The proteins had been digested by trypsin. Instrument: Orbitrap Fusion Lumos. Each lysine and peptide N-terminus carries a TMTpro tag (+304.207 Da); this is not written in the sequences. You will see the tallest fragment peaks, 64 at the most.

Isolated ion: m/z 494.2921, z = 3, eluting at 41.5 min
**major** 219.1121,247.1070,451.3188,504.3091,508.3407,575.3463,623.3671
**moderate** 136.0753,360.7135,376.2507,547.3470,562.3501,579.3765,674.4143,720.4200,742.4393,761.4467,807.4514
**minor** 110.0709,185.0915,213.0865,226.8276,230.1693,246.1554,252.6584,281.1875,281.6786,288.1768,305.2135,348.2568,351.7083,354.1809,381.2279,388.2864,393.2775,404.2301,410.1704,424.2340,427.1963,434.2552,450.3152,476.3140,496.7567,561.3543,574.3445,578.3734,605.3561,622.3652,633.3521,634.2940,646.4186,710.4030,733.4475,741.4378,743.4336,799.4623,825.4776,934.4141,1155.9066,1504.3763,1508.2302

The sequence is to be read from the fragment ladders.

The neutral mass calculated from the precursor m/z 494.2921 and charge 3+ is 1479.854 Da.

Series: y; read from: C-terminus; start: water plus a proton (19.018):
y1 451.3188: +432.3010 = K(+304.21)
y2 508.3407: +57.0219 = G
y3 623.3671: +115.0264 = D
y4 720.4200: +97.0529 = P
y5 807.4514: +87.0314 = S
Mass difference, last y ion to MH+: 673.41 = a gap of unknown composition

b series (read from the N-terminus; start 1.007, a proton):
b1 376.2507: +375.2434 = A with the terminal +304.21
b2 504.3091: +128.0584 = Q
b3 575.3463: +71.0372 = A
b4 674.4143: +99.0680 = V
b5 761.4467: +87.0324 = S

The spectrum is assigned to AQAVSPDGK, calculated mass 1479.854 Da.

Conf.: very high, 99%
Marked peaks:
b3 575.3463
b2 504.3091
y1 451.3188
y3 623.3671
y2 508.3407
y4++ 360.7135
y4 720.4200
b4 674.4143
b1 376.2507
a3 547.3470
b5 761.4467
y5 807.4514
internal SP 185.0915
cleaved tag 305.2135
y4-H2O++ 351.7083
internal PD 213.0865
y5++ 404.2301
a4 646.4186
y3-H2O 605.3561
b5-H2O 743.4336
a5 733.4475
a2 476.3140
a1 348.2568